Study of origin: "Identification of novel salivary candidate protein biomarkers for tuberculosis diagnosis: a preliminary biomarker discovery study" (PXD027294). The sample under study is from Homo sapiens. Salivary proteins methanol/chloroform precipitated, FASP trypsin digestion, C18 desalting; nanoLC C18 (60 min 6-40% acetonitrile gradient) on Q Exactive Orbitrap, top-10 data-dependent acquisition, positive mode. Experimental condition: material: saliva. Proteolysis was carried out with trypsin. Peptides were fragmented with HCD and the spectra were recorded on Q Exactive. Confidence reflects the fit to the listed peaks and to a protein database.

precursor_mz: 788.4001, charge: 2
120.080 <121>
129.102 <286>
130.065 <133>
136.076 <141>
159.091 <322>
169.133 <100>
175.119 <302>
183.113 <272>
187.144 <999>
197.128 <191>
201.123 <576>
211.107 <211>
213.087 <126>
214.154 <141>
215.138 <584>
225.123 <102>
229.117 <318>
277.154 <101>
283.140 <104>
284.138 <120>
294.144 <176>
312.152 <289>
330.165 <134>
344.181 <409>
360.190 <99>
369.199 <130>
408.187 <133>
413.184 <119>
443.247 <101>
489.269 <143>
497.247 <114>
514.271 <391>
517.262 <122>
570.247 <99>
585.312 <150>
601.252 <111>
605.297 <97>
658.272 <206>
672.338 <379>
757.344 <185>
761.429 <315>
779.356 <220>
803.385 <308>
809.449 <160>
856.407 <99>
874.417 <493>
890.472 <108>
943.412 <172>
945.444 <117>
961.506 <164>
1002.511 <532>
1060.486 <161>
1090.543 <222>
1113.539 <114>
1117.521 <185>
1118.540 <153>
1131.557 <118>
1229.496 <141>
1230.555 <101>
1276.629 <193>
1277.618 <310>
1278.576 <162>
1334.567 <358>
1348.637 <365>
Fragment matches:
136.076  Imm-Y
159.091  Imm-W
175.119  y1
283.140  b2-17
408.187  b6^2+
497.247  b8-18^2+
761.429  y6
890.472  y7
961.506  y8
1090.543  y9
1276.629  y10
Best hit: QK[Carbamyl]WEAEPVYVQR, 40%; else [Carbamyl]-QKWEAEPVYVQR, 35%
The site of the modification is ambiguous.
Measured neutral mass: 1574.786 Da